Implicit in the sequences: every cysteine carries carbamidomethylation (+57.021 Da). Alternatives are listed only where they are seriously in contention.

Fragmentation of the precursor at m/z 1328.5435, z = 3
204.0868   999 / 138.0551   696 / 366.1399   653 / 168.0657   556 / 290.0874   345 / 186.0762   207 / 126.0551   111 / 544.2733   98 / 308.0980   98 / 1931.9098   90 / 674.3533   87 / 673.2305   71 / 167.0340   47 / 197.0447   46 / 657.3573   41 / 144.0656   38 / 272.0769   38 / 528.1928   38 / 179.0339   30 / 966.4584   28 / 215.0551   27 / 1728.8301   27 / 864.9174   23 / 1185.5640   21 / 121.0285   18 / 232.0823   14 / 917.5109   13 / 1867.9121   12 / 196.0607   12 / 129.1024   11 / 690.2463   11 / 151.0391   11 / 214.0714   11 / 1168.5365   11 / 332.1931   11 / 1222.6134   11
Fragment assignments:
332.19  y3 +QGK
544.27  y5 +PD
657.36  y6 +L
917.51  y8 +FI
1222.61  y11 +SAM(+15.99)
1185.56  b11
129.10  y1-H2O
1168.54  b11-NH3
138.06  ox HexNAc fragment
144.07  ox HexNAc fragment
168.07  ox HexNAc-2H2O
186.08  ox HexNAc-H2O
204.09  ox HexNAc
290.09  ox NeuGc-H2O
308.10  ox NeuGc
366.14  ox HexHexNAc
528.19  ox Hex2HexNAc
864.92  Y0++
966.46  Y1++
1728.83  Y0
1931.91  Y1
Top candidate: YTGN(+2253.78)ASAM(+15.99)FILPDQGK as its M+1 isotope
Posterior probability: 90%
PTMs: an N-glycan of composition HexNAc4Hex7NeuGc1 on N4 and oxidation on M8
Molecular formula: C161H256N24O89S
Monoisotopic mass: 3981.5965 Da
Share of listed intensity explained: 88%
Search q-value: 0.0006
Measured neutral mass: 3982.609 Da (M+1 peak)

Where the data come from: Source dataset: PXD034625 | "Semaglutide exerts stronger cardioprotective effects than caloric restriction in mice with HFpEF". The sample was prepared from Mus musculus. Proteins from plasma digested with trypsin, peptides fractionated offline (Dionex Ultimate 3000), separated by Easy-nLC 1200 and measured on Orbitrap Exploris 480 or Q Exactive HF; DDA library runs, DIA for samples. Recorded for this sample: material: blood plasma. Enzyme used for proteolysis: trypsin. Fragmentation by HCD.